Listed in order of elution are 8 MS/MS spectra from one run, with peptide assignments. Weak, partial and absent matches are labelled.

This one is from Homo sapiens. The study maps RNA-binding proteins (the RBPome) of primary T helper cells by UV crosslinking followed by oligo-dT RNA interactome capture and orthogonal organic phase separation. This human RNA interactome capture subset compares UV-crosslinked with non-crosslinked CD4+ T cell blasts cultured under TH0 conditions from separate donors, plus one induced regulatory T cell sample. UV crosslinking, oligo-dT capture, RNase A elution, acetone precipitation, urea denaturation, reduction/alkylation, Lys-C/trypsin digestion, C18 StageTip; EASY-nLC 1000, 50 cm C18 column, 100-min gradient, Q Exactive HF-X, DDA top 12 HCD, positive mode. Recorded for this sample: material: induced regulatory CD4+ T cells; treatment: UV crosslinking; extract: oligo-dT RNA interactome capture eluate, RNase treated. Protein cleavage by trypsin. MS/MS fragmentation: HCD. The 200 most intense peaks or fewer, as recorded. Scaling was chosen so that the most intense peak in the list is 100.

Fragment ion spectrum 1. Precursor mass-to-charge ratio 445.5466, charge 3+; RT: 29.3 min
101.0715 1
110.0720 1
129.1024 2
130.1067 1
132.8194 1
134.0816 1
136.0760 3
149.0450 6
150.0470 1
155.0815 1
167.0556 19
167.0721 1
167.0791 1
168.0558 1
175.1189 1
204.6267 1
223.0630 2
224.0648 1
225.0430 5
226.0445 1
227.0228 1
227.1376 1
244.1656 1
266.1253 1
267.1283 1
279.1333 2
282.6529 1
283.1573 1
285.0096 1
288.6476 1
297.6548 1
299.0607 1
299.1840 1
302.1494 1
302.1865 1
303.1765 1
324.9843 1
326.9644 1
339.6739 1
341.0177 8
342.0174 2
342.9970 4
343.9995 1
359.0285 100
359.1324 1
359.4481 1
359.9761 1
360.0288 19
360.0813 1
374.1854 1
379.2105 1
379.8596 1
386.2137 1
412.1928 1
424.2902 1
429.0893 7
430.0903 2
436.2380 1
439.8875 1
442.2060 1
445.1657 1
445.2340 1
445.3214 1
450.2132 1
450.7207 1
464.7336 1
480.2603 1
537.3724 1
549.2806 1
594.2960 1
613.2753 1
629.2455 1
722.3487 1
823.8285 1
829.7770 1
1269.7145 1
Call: unassigned

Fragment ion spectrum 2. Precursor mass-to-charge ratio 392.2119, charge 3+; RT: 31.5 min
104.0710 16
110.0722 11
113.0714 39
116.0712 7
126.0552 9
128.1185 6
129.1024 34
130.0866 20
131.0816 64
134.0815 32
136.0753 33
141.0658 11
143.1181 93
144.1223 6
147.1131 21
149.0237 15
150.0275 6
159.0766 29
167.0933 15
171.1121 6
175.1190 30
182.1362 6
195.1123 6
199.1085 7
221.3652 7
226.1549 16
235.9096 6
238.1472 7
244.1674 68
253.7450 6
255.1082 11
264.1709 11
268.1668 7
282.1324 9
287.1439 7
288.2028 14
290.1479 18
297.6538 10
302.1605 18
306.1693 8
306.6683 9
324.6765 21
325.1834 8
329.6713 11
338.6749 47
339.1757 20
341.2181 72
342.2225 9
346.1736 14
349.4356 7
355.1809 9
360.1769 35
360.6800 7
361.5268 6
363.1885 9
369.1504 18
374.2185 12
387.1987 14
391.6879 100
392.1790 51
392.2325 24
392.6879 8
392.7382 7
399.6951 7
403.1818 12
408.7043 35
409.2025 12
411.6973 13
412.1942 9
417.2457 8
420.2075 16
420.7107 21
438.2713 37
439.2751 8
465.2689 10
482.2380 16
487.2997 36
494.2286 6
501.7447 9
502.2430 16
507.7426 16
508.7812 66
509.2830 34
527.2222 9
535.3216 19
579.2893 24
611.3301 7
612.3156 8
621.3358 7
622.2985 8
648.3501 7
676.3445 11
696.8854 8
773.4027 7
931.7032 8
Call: GTSSH[Carbamidomethyl]LPPPPK
Conf.: moderate, 70%
Identified fragments:
- 341.2181: y3
- 244.1674: y2
- 508.7812: y9(2+)
- 131.0816: a2
- 438.2713: y4
- 408.7043: b8-18(2+)
- 360.1769: b7-18(2+)
- 509.2830: y9(2+) isotope
- 129.1024: y1-18
- 159.0766: b2
- 147.1131: y1
- 130.0866: y1-17
- 535.3216: y5
- 369.1504: int SSH[Carbamidomethyl]
- 226.1549: y2-18
- 482.2380: int SSH[Carbamidomethyl]L
- 409.2025: b8-18(2+) isotope
- 255.1082: b5-18(2+)
- 110.0722: immonium H
- 141.0658: b2-18
- 465.2689: y8(2+)
- 342.2225: y3 isotope
- 527.2222: b5
- 622.2985: b6-18
- 439.2751: y4 isotope
- 268.1668: y5(2+)
- 360.6800: b7-18(2+) isotope
- 171.1121: y3(2+)

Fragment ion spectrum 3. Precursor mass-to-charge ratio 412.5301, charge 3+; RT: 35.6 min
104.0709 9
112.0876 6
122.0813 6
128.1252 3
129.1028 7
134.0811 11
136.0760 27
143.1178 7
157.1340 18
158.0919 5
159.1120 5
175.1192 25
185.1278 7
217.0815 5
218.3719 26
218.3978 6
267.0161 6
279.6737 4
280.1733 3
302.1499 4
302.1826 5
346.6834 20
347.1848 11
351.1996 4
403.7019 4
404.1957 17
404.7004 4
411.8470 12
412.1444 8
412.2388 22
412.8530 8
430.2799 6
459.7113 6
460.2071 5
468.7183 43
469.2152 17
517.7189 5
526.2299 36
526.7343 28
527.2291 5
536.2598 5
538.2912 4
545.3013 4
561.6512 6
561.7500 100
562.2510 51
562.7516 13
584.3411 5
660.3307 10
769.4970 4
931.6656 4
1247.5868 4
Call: IADEDRGNW[Trp->Kynurenin]R
Conf.: high, 85%
Mods: oxidation to kynurenine on W9
Explained intensity: 61%
Bond coverage: 7 of 9
Protein: Eukaryotic translation initiation factor 3 subunit A (EIF3A, Q14152)
Identified fragments:
- 561.7500: y9(2+)
- 562.2510: y9(2+) isotope
- 468.7183: y7(2+)
- 526.2299: y8(2+)
- 526.7343: y8(2+) isotope
- 175.1192: y1
- 346.6834: y5(2+)
- 157.1340: a2
- 404.1957: y6(2+)
- 562.7516: y9(2+) 2nd isotope
- 347.1848: y2-18
- 185.1278: b2
- 112.0876: immonium R-17
- 459.7113: y7-18(2+)
- 460.2071: y7-17(2+)
- 536.2598: y4
- 158.0919: y1-17
- 517.7189: y8-17(2+)
- 404.7004: y6(2+) isotope

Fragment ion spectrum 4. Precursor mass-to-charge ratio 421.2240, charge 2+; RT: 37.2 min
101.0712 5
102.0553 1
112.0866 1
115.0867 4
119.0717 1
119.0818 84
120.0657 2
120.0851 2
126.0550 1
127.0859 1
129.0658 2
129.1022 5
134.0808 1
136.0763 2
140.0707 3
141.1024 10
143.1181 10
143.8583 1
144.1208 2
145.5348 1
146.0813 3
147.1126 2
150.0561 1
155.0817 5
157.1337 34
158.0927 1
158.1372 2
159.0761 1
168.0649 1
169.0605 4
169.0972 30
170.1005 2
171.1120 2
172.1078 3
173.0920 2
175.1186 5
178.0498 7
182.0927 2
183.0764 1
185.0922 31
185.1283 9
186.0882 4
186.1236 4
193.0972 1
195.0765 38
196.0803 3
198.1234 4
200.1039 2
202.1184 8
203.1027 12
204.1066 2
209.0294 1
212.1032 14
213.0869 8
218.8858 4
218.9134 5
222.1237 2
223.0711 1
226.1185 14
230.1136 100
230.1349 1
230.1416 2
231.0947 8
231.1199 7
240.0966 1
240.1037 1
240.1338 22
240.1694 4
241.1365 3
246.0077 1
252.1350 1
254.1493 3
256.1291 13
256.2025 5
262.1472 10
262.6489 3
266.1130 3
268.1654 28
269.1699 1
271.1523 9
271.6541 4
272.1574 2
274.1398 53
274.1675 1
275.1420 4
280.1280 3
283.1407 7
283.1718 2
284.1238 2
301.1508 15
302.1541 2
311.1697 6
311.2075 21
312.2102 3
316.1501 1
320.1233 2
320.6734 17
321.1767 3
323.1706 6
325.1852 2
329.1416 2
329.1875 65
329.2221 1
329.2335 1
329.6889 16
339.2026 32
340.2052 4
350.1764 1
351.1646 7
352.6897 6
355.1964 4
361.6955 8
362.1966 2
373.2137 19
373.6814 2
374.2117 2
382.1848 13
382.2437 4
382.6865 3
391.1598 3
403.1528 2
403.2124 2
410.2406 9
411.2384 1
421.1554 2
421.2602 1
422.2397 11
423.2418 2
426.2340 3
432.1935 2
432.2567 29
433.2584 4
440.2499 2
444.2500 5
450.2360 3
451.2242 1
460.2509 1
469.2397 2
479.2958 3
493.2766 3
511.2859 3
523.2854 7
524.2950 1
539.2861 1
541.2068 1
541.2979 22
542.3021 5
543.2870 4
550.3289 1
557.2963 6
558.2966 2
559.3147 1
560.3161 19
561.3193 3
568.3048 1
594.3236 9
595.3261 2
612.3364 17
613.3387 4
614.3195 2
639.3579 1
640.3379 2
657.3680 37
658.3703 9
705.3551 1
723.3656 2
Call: TQAPAVAT[Dehydrated]T
Conf.: moderate, 75%
Not ruled out: TQAPAVATT[Dehydrated] (very low, 10%)
The fragments leave the site open.
Protein: Small ribosomal subunit protein uS5 (RPS2, P15880)
Identified fragments (first sequence):
- 230.1136: b2
- 274.1398: y3
- 339.2026: int APAV
- 185.0922: y2-18
- 268.1654: int PAV
- 240.1338: int APA
- 541.2979: y6
- 612.3364: y7
- 301.1508: b3
- 212.1032: b2-18
- 256.1291: y3-18
- 203.1027: y2
- 422.2397: int PAVAT[Dehydrated]
- 594.3236: y7-18
- 213.0869: b2-17
- 202.1184: a2
- 523.2854: y6-18
- 283.1407: b3-18
- 444.2500: y5
- 101.0712: immonium Q
- 542.3021: y6 isotope
- 275.1420: y3 isotope
- 355.1964: y4-18
- 613.3387: y7 isotope
- 340.2052: int APAV isotope
- 426.2340: y5-18
- 254.1493: int VAT[Dehydrated]
- 241.1365: int APA isotope
- 284.1238: b3-17
- 469.2397: b5
- 120.0657: y1
- 302.1541: b3 isotope
- 723.3656: y8-17
- 204.1066: y2 isotope
- 595.3261: y7-18 isotope
- 325.1852: int AVAT[Dehydrated]
- 423.2418: int PAVAT[Dehydrated] isotope
- 102.0553: y1-18
- 568.3048: b6
- 705.3551: b8-17
- 269.1699: int PAV isotope

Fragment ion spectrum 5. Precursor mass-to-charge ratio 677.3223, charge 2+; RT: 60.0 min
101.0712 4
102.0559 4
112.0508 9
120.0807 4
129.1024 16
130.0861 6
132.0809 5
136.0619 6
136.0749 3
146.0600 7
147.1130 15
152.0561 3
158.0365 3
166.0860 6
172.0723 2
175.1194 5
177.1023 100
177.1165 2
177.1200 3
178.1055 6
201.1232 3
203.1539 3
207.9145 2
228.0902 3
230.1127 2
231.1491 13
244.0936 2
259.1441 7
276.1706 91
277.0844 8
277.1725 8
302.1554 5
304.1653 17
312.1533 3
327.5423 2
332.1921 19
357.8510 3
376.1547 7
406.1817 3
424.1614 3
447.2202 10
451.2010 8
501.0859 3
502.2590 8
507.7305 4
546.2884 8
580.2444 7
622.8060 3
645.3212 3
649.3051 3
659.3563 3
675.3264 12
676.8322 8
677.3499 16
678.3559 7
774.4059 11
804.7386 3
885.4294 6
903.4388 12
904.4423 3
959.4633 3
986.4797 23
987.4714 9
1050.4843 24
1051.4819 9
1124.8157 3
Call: [Carbamidomethyl]-FVM[Oxidation]EVEVDGQK
Conf.: moderate, 70%
Identified fragments:
- 177.1023: a1
- 276.1706: a2
- 1050.4843: y9
- 986.4797: y9-64
- 332.1921: y3
- 304.1653: b2
- 129.1024: y1-18
- 147.1130: y1
- 903.4388: y8
- 675.3264: y6
- 774.4059: y7
- 447.2202: y4
- 1051.4819: y9 isotope
- 277.1725: a2 isotope
- 546.2884: y5
- 451.2010: b3
- 277.0844: int M[Oxidation]E
- 580.2444: b4
- 376.1547: int VM[Oxidation]E
- 178.1055: a1 isotope
- 130.0861: y1-17
- 885.4294: y8-18
- 101.0712: immonium Q
- 102.0559: immonium E
- 120.0807: immonium F
- 904.4423: y8 isotope
- 645.3212: parent-64(2+)

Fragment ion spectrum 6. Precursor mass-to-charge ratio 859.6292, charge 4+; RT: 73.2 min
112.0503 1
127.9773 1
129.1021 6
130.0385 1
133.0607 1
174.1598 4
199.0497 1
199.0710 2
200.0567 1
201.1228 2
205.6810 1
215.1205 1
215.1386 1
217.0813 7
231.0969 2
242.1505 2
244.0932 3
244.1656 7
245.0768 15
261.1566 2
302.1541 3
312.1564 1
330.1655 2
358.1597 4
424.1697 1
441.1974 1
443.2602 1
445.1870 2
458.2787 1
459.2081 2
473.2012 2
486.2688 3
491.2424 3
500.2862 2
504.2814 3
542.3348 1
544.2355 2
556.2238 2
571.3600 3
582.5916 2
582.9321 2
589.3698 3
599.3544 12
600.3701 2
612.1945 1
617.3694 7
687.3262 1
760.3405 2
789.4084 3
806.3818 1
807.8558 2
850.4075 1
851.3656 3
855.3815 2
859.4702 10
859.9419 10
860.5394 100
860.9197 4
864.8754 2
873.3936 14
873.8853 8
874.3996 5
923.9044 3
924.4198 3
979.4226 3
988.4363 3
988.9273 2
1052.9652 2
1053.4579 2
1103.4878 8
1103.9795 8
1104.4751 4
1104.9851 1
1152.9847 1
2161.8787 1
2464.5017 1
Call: DELTDLDQSNVTEETPEGEEH[Carbamidomethyl]HPVADTENK
Conf.: very low, 15%
Not ruled out: DELTDLDQSNVTEETPEGEEHH[Carbamidomethyl]PVADTENK (very low, 15%)
The fragments leave the site open.
Identified fragments (first sequence):
- 245.0768: b2
- 873.3936: y15(2+)
- 1103.4878: y19(2+)
- 217.0813: a2
- 129.1021: y1-18
- 358.1597: b3
- 923.9044: y16(2+)
- 491.2424: y4
- 244.0932: int DQ
- 988.4363: y17(2+)
- 979.4226: y17-18(2+)
- 760.3405: y13(2+)
- 1053.4579: y18(2+) isotope
- 201.1228: int VT
- 261.1566: y2
- 459.2081: b4
- 1052.9652: y18(2+)
- 556.2238: b5-18
- 582.5916: y15(3+)
- 855.3815: parent-17(4+)
- 330.1655: a3
- 864.8754: y15-17(2+)
- 231.0969: int TE
- 215.1386: int LT
- 687.3262: b6
- 441.1974: b4-18

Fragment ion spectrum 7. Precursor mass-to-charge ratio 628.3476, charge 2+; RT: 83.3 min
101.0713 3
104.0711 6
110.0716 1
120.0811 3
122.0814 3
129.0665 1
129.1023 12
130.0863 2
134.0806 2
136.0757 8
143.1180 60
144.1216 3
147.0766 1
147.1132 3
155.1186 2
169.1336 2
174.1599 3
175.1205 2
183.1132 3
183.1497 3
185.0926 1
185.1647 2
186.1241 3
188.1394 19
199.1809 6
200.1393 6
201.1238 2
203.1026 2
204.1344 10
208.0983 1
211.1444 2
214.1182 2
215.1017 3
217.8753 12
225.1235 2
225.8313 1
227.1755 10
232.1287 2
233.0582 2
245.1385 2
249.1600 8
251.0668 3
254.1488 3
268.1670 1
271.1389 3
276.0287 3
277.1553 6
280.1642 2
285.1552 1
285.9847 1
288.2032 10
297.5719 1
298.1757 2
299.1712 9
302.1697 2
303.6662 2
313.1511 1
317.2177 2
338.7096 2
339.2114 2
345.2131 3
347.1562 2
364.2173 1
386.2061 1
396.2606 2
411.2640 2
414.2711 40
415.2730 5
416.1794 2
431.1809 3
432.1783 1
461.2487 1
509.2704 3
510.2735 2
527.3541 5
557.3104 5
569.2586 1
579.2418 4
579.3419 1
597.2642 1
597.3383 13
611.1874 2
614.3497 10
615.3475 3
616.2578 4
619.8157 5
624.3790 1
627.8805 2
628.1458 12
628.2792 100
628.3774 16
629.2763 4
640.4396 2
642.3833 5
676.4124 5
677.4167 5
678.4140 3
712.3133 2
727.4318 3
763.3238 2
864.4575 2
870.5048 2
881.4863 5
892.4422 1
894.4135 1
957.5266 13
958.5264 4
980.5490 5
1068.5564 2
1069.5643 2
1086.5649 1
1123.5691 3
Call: [Carbamidomethyl]-LQSDDILPLGK
Conf.: moderate, 75%
Identified fragments:
- 143.1180: a1
- 414.2711: y4
- 957.5266: y9
- 129.1023: y1-18
- 204.1344: y2
- 299.1712: b2
- 527.3541: y5
- 415.2730: y4 isotope
- 958.5264: y9 isotope
- 616.2578: b5
- 186.1241: y2-18
- 147.1132: y1
- 144.1216: a1 isotope
- 101.0713: immonium Q
- 431.1809: int SDDI
- 130.0863: y1-17
- 640.4396: y6
- 396.2606: y4-18
- 1068.5564: y10-17
- 317.2177: y3
- 712.3133: b6-17
- 1069.5643: y10-17 isotope
- 268.1670: int PLG
- 386.2061: b3

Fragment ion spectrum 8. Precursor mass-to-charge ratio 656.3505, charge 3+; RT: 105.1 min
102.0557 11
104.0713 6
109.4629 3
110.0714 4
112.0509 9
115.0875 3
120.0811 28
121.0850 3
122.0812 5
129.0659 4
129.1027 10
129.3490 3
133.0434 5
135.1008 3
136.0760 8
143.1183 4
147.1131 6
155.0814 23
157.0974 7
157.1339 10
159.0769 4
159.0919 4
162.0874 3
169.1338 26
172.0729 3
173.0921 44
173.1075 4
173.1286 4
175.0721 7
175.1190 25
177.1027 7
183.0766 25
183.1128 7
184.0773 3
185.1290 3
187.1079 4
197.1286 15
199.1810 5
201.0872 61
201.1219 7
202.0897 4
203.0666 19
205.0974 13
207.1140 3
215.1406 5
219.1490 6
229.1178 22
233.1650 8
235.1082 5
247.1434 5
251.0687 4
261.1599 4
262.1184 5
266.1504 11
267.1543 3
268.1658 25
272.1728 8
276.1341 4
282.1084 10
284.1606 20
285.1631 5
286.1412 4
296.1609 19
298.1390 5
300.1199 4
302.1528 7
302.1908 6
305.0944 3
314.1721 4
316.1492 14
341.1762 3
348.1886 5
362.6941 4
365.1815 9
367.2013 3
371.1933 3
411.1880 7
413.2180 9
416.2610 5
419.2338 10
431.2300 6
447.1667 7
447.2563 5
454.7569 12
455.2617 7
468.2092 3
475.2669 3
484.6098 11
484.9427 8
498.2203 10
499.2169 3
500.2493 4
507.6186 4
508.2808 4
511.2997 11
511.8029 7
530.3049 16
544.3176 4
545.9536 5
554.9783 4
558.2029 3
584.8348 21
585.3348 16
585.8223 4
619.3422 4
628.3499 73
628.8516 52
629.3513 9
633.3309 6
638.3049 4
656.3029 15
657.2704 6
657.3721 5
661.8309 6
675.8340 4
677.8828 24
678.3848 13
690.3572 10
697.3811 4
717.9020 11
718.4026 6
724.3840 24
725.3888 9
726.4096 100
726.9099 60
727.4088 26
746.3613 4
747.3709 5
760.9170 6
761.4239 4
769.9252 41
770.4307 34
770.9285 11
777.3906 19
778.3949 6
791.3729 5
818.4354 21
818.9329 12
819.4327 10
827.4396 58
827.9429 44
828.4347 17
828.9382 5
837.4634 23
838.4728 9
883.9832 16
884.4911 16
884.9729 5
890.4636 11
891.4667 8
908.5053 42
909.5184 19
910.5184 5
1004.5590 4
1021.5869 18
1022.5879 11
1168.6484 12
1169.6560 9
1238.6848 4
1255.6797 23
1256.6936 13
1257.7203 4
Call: EAIDSPVSFLALH[Carbamidomethyl]NQIR
Conf.: high, 90%
Mods: carbamidomethylation on H13
Explained intensity: 73%
Bond coverage: 14 of 16
Protein: Regulator of nonsense transcripts 1 (UPF1, Q92900)
Identified fragments:
- 726.4096: y12(2+)
- 628.3499: y10(2+)
- 201.0872: b2
- 726.9099: y12(2+) isotope
- 827.4396: y14(2+)
- 628.8516: y10(2+) isotope
- 173.0921: a2
- 827.9429: y14(2+) isotope
- 908.5053: y7
- 769.9252: y13(2+)
- 770.4307: y13(2+) isotope
- 120.0811: immonium F
- 727.4088: y12(2+) 2nd isotope
- 169.1338: int PV-28
- 183.0766: b2-18
- 175.1190: y1
- 724.3840: y5
- 677.8828: y11(2+)
- 837.4634: y6
- 1255.6797: y10
- 229.1178: int ID
- 818.4354: y14-18(2+)
- 584.8348: y9(2+)
- 284.1606: int SPV
- 296.1609: b3-18
- 203.0666: int DS
- 1021.5869: y8
- 530.3049: y4
- 884.4911: y15(2+) isotope
- 883.9832: y15(2+)
- 585.3348: y9(2+) isotope
- 197.1286: int PV
- 316.1492: int IDS
- 678.3848: y11(2+) isotope
- 1256.6936: y10 isotope
- 818.9329: y14-18(2+) isotope
- 454.7569: y7(2+)
- 1168.6484: y9
- 266.1504: int SPV-18
- 717.9020: y12-17(2+)
- 1022.5879: y8 isotope
- 102.0557: a1
- 770.9285: y13(2+) 2nd isotope
- 511.2997: y8(2+)
- 157.1339: int AI-28
- 282.1084: int DSP-18
- 819.4327: y14-18(2+) 2nd isotope
- 419.2338: y6(2+)
- 498.2203: b5-18
- 838.4728: y6 isotope
- 1169.6560: y9 isotope
- 629.3513: y10(2+) 2nd isotope
- 725.3888: y5 isotope
- 233.1650: int FL-28
- 455.2617: y7(2+) isotope
- 201.1219: int ID-28
- 411.1880: b4-18
- 511.8029: y8(2+) isotope
- 175.0721: int DS-28
- 718.4026: y12-17(2+) isotope
- 431.2300: int PVSF
- 760.9170: y13-18(2+)
- 416.2610: y3
- 298.1390: int IDS-18
- 285.1631: int SPV isotope
- 235.1082: int SF
- 314.1721: b3
- 300.1199: int DSP
- 362.6941: y5(2+)
- 761.4239: y13-18(2+) isotope
- 261.1599: int FL
- 1004.5590: y8-17
- 110.0714: immonium H
- 619.3422: y10-18(2+)
- 187.1079: int VS
- 202.0897: b2 isotope
- 121.0850: immonium F isotope
- 207.1140: int SF-28
- 185.1290: int AI
- 371.1933: int SPVS
- 267.1543: int SPV-18 isotope